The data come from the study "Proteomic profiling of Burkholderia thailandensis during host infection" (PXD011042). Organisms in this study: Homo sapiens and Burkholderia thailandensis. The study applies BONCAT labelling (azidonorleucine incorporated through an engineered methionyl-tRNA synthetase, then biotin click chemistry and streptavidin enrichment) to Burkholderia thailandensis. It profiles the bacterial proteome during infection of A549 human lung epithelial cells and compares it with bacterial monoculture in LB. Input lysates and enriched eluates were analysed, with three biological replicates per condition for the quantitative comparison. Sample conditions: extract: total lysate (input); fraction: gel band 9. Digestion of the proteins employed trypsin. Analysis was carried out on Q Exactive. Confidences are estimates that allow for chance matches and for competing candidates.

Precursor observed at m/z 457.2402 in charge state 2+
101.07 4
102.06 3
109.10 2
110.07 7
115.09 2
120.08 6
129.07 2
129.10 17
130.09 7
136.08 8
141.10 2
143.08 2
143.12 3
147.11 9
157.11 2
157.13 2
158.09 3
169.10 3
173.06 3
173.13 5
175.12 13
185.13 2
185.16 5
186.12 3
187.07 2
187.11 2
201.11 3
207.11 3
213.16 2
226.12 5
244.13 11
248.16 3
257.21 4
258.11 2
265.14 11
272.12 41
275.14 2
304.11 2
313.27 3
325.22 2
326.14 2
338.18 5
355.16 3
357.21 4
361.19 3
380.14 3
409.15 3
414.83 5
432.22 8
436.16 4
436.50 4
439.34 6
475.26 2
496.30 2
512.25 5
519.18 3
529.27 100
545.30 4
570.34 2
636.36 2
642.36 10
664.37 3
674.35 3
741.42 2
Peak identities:
- y5, 529.27
- b3, 272.12
- y1, 175.12
- y5^2, 265.14
- a3, 244.13
- y6, 642.36
- y4, 432.22
- internal PAG, 226.12
- internal VI-28, 185.16
- y5-17, 512.25
- internal AG-28, 101.07
- internal PA, 169.10
- b2, 173.06
- y1-17, 158.09
- imm. E, 102.06
- internal PAGE, 355.16
- y3, 361.19
- internal PA-28, 141.10
- internal VI, 213.16
- internal GE, 187.07
- y7, 741.42
- internal AGE, 258.11
- y1-18, 157.11
- internal AG, 129.07
Possible identities:
1) GDVIPAGER (0.99)
Molecular formula: C38H64N12O14
Share of listed intensity explained: 61%
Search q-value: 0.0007
From protein: DUF4399 domain-containing protein (C7S16_2448, A0AAW9CX43)
Residues: 80-88
Organism: Burkholderia thailandensis
Neutral mass: 912.466 Da
Stretches of unproven order: G1-D2, G7-E8